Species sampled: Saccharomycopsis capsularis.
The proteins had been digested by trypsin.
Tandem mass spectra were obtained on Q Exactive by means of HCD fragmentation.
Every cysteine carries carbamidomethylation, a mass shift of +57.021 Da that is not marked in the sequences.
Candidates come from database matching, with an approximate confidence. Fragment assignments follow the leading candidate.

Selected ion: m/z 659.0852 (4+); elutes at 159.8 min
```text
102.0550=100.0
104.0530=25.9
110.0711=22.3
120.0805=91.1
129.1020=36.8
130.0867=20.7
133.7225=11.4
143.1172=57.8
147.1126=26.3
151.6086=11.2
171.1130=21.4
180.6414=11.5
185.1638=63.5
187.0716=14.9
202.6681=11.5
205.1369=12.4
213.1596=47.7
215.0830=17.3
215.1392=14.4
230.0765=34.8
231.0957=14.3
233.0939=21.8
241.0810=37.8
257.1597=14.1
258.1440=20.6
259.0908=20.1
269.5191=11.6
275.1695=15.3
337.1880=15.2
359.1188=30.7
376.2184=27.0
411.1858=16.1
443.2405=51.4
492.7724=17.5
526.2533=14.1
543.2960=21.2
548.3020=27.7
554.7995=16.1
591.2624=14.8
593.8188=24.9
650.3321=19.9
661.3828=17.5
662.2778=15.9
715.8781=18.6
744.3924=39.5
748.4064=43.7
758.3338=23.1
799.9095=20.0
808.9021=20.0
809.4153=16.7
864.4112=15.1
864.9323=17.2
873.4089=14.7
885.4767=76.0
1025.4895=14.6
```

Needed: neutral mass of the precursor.
2632.312 Da, which is the difference m/z − 1.00728 multiplied by 4.

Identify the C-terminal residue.
It is lysine (K).

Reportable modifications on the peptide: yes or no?
None to report.

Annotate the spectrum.
ion	m/z
y1 +K	147.1126
y2 +Q	275.1695
y3 +T	376.2184
y5 +TA	548.3020
y6 +I	661.3828
y7 +S	748.4064
y8 +H	885.4767
y8^2+	443.2405
y9^2+ +V	492.7724
y10^2+ +T	543.2960
y11^2+ +T	593.8188
y13^2+ +LM	715.8781
y14^2+ +G	744.3924
y15^2+ +E	808.9021
b2 +VI	213.1596
y1-H2O	129.1020
y1-NH3	130.0867
y2-H2O	257.1597
y2-NH3	258.1440
y12-H2O^2+	650.3321
y15-H2O^2+	799.9095
y16-NH3^2+	864.9323
b7-NH3	758.3338
a2	185.1638
int(GI-CO)	143.1172
int(GI)	171.1130
int(EG)	187.0716
int(MT-H2O)	215.0830
int(IT)	215.1392
int(ND)	230.0765
int(EE-CO)	231.0957
int(MT)	233.0939
int(EE-H2O)	241.0810
int(EE)	259.0908
int(NDE)	359.1188
immonium E	102.0550
immonium M	104.0530
immonium H	110.0711
immonium F	120.0805

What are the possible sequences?
VINDEFGIEEGLMTTVHSITATQK (very high)

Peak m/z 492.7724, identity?
m/z 492.7724 is y9^2+: the last 9 residues (VHSITATQK), charge 2+.

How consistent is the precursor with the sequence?
The theoretical value, m/z 659.0836, yields a relative error of +2.4 ppm.

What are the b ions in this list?
b2.